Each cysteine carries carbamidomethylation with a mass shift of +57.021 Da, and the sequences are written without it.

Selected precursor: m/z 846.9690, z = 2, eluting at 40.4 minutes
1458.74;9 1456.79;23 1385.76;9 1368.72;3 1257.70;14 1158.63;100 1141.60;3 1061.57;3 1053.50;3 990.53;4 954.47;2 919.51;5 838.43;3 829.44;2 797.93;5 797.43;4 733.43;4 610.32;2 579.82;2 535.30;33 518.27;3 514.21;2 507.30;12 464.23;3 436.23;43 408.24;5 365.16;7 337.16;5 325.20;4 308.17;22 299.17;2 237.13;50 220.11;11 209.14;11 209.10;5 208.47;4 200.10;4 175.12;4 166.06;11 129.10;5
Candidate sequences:
1. VHAQVPAAGELAIFNR, probability 0.99
PTMs: none
Theoretical neutral mass: 1691.9107 Da
Error: +7.5 ppm
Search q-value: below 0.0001
Residues whose order the peaks leave open: G9-E10, L11-I13, F14-N15
Peak annotations: 175.12 (y1), 733.43 (y6), 919.51 (y8), 1061.57 (y10), 1158.63 (y11), 579.82 (y11²⁺), 1385.76 (y13), 1456.79 (y14), 797.43 (y15²⁺), 237.13 (b2), 308.17 (b3), 436.23 (b4), 535.30 (b5), 1257.70 (b13), 1141.60 (y11-NH3), 1368.72 (y13-NH3), 518.27 (b5-NH3), 209.14 (a2), 408.24 (a4), 507.30 (a5), 200.10 (int AQ), 209.10 (int HA), 299.17 (int AQV), 337.16 (int HAQ), 797.93 (y15²⁺ isotope)

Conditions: Species sampled: Burkholderia sp. H5.7(2011). Experimental condition: strain: SRS-46; genome: SAMN08567954; material: cells; treatment: uranyl nitrate; dose: 1000 µM uranium; time: 1 day; medium: 4 M medium with 0.04% yeast extract. Enzyme used for proteolysis: trypsin. Instrument | Q Exactive.